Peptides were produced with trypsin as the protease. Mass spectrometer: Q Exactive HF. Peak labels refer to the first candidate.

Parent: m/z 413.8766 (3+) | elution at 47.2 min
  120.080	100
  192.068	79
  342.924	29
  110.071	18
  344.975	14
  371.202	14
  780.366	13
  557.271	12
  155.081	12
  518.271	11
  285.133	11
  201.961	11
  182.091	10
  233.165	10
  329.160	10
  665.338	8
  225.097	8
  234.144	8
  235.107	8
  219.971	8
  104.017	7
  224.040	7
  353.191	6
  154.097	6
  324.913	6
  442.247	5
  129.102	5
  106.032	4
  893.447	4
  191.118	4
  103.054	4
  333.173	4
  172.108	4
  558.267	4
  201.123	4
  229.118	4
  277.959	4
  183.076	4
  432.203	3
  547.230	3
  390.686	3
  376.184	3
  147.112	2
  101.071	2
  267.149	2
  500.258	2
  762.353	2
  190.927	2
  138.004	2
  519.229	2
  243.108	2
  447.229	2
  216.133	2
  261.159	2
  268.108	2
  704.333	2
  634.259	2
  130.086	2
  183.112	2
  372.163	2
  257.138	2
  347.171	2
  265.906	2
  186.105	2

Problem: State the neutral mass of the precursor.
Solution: 1238.608 Da, i.e. (m/z − 1.00728) × 3.

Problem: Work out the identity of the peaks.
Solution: 147.11 [y1] | 234.14 [y2] | 371.20 [y3] | 186.11 [y3(2+)] | 518.27 [y4] | 665.34 [y5] | 333.17 [y5(2+)] | 780.37 [y6] | 390.69 [y6(2+)] | 893.45 [y7] | 447.23 [y7(2+)] | 347.17 [b3] | 129.10 [y1-H2O] | 130.09 [y1-NH3] | 216.13 [y2-H2O] | 353.19 [y3-H2O] | 500.26 [y4-H2O] | 762.35 [y6-H2O] | 182.09 [b2-H2O] | 183.08 [b2-NH3] | 329.16 [b3-H2O] | 442.25 [b4-H2O] | 557.27 [b5-H2O] | 704.33 [b6-H2O] | 101.07 [a1] | 172.11 [a2] | 201.12 [internal LD-CO] | 225.10 [internal HS] | 229.12 [internal LD] | 233.17 [internal FL-CO] | 257.14 [internal FH-CO] | 261.16 [internal FL] | 285.13 [internal FH] | 372.16 [internal FHS] | 376.18 [internal FLD] | 432.20 [internal FFH] | 519.23 [internal FFHS] | 547.23 [internal DFFH] | 110.07 [H immonium] | 120.08 [F immonium]

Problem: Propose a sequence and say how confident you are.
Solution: QAFLDFFHSK (99%)

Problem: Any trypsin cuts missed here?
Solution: It has none.

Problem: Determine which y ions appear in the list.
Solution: y1, y2, y3, y4, y5, y6 and y7.